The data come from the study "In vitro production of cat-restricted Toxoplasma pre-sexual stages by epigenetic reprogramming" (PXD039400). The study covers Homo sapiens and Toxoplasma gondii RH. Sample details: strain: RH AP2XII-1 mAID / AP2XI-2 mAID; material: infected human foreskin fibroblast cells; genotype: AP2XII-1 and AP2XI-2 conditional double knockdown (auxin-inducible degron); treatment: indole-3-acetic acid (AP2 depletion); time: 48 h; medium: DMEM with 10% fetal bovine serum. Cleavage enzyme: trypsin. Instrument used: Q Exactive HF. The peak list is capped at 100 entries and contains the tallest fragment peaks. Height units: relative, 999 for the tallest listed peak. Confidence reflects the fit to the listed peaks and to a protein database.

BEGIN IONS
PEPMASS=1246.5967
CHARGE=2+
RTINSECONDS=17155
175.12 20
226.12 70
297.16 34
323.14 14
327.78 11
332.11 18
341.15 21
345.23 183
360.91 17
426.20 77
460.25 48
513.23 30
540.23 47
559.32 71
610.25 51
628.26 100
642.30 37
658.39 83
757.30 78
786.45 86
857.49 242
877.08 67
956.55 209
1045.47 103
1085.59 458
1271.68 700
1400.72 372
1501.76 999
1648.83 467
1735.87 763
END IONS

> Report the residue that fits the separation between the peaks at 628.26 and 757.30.
Delta = 129.04; match: glutamate (E) (residue mass 129.04).

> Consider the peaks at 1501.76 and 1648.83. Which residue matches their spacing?
The observed gap, 147.07, agrees with the residue mass of phenylalanine (F), 147.07.

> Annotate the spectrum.
175.12 y1+
345.23 y3+
460.25 y4+
559.32 y5+
658.39 y6+
786.45 y7+
857.49 y8+
956.55 y9+
1085.59 y10+
1271.68 y11+
1400.72 y12+
1501.76 y13+
1648.83 y14+
1735.87 y15+
332.11 b3+
628.26 b6+
757.30 b7+
610.25 b6-H2O+
226.12 internal-PQ
297.16 internal-PQA
426.20 internal-PQAE
513.23 internal-PQAES

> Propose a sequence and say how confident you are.
SEDPQAESFTEWEVAQVVDGLR (prob. 90%)

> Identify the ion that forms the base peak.
m/z 1501.76, ion y13+, the last 13 residues (TEWEVAQVVDGLR), charge 1+.

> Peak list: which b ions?
b3, b6 and b7.

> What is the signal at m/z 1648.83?
Ion y14+ is the peak at m/z 1648.83: the last 14 residues (FTEWEVAQVVDGLR), charge 1+.

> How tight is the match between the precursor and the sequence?
+11.4 ppm, based on a calculated m/z of 1246.5824.